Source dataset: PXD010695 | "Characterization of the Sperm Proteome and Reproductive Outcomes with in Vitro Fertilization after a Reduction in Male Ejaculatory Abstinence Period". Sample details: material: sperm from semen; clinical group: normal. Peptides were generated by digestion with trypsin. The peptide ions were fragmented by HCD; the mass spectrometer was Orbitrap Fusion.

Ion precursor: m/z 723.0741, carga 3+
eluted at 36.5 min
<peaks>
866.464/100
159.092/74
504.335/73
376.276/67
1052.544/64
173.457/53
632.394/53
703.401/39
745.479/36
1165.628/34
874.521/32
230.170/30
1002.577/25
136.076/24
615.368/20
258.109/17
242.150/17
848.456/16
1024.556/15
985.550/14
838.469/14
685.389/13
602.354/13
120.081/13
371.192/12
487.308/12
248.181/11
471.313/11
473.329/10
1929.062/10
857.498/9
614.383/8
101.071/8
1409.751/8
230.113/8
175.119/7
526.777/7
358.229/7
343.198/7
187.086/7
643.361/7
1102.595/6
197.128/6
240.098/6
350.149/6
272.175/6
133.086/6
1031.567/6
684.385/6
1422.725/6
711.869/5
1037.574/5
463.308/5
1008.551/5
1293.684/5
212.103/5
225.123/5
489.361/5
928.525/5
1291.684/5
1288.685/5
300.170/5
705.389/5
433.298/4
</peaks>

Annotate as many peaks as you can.
m/z 866.464: b5
m/z 159.092: immonium W
m/z 504.335: y2
m/z 376.276: y1
m/z 1052.544: b6
m/z 632.394: y3
m/z 703.401: b4
m/z 745.479: y4
m/z 1165.628: b7
m/z 874.521: y5
m/z 230.170: whole tag
m/z 1002.577: y6
m/z 136.076: immonium Y
m/z 615.368: y3-17
m/z 258.109: int QE
m/z 242.150: int LQ
m/z 848.456: b5-18
m/z 1024.556: a6
m/z 985.550: y6-17
m/z 838.469: a5
m/z 685.389: b4-18
m/z 602.354: b3
m/z 371.192: int LQE
m/z 487.308: y2-17
m/z 471.313: b2
m/z 857.498: y5-17
m/z 614.383: y3-18
m/z 101.071: immonium Q
m/z 230.113: int QE-28
m/z 358.229: b1
m/z 240.098: int QE-18
m/z 350.149: int YW
m/z 272.175: int WL-28
m/z 1422.725: b9
m/z 1293.684: b8
m/z 300.170: int WL

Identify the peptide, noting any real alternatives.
{"(tmt)-QLMTYWLQELQQK(tmt)": 0.99}

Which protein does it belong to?
TBC1 domain family member 2B (TBC1D2B, Q9UPU7), residues 125 to 137.

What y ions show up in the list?
y1, y2, y3, y4, y5 and y6.

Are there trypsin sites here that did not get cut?
It has none.

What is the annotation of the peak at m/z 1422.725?
The m/z 1422.725 peak is b9, meaning the first 9 residues (QLMTYWLQE), charge 1+.